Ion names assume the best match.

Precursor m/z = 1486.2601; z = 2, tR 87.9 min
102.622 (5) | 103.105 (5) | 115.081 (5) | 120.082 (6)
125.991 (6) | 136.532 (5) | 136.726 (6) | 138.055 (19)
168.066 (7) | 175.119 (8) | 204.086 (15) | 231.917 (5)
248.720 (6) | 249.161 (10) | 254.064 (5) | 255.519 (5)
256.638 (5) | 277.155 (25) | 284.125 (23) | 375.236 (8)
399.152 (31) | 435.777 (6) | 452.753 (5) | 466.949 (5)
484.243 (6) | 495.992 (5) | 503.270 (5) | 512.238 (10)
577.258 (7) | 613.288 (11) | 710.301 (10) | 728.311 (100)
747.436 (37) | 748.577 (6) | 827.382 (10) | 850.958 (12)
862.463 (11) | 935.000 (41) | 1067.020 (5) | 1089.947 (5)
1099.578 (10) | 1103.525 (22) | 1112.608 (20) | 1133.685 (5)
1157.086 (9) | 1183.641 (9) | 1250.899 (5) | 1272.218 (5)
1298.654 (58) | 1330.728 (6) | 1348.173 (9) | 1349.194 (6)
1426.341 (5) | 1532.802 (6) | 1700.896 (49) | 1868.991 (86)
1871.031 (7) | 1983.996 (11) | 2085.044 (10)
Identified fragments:
120.082: imm. F
175.119: y1
249.161: a2
277.155: b2
284.125: internal PAD
375.236: y3
399.152: internal PADD
512.238: internal PADDL
613.288: internal PADDLT
747.436: y7
850.958: y16^2
862.463: y8
935.000: y18^2
1099.578: y21^2
1103.525: b10
1112.608: y10
1157.086: y22^2
1183.641: y11
1298.654: y25^2
1330.728: y12
1348.173: y26^2
1532.802: y14
1700.896: y16
1868.991: y18
1983.996: y19
2085.044: y20
Proposed sequence: IYVPADDLTDPAPATTFAHLDATTVLSR
Confidence: near certain, 99%
Not ruled out: none in contention
Mods: none
Calculated monoisotopic mass: 2970.4975 Da
Matched intensity: 64%
Source protein: ATP synthase F(1) complex subunit beta, mitochondrial (ATP5F1B, P06576)
Taxon: Homo sapiens
Observed mass: 2970.506 Da
Order taken from the database: I1-Y2, P4-D6, P11-A12, P13-A14, H19-L20, A22-V25, L26-S27

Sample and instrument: The sample is from Homo sapiens. The sample: material: kidney tissue; method: LC-MS/MS, Q Exactive HF. Tandem mass spectra were obtained by HCD.